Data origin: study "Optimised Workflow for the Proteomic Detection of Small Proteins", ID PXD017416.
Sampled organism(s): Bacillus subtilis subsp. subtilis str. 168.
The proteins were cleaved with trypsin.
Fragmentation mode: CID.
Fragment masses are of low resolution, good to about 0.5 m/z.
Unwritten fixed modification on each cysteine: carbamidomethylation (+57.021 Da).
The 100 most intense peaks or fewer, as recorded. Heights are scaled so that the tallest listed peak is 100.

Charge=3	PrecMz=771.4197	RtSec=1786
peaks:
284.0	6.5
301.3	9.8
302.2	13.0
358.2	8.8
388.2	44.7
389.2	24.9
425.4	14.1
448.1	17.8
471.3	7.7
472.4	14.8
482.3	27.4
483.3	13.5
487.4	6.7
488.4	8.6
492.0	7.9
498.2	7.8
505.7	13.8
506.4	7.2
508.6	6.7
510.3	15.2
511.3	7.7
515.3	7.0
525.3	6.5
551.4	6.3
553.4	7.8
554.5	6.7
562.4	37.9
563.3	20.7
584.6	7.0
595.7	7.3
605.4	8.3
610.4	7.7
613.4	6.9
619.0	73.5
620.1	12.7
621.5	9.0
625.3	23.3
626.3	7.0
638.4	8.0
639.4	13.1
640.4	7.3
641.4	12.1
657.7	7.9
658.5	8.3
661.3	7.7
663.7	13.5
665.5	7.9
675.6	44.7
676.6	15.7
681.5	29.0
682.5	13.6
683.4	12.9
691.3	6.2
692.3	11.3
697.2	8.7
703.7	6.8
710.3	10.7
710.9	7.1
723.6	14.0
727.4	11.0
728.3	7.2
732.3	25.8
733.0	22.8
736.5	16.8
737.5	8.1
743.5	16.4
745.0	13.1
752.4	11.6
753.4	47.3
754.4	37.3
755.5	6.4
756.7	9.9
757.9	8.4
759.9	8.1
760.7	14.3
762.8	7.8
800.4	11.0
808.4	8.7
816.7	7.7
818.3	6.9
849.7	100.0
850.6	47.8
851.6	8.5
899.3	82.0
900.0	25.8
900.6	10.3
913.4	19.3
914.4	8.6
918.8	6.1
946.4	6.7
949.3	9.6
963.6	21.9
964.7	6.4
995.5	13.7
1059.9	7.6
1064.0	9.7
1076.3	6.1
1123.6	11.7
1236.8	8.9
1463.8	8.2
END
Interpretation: YCHSHDIPIILNPAPARPLK
Estimated probability: 99%
Modified residues: only the fixed ones; Formula: C105H166N30O27S; Mass error: +4.9 ppm; Explained intensity: 34%; Bonds covered: 11 of 19; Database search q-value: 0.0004; Organism: Bacillus subtilis; Observed mass: 2311.237 Da; Residues whose order the peaks leave open: Y1-C2, H3-D6, P8-I9, R17-K20
Labelled peaks: 849.7: y8; 619.0: b10^2; 850.6: y8 13C; 675.6: b11^2; 562.4: b9^2; 681.5: y6; 963.6: y9; 913.4: b7; 425.4: y8^2; 723.6: b12-H2O^2; 995.5: y18^2; 682.5: y6 13C; 1123.6: b9; 752.4: y7; 800.4: b6; 900.6: b16^2; 1236.8: b10; 914.4: b7 13C; 1463.8: b12; 816.7: b14^2; 595.7: y11^2; 584.6: y5; 964.7: y9 13C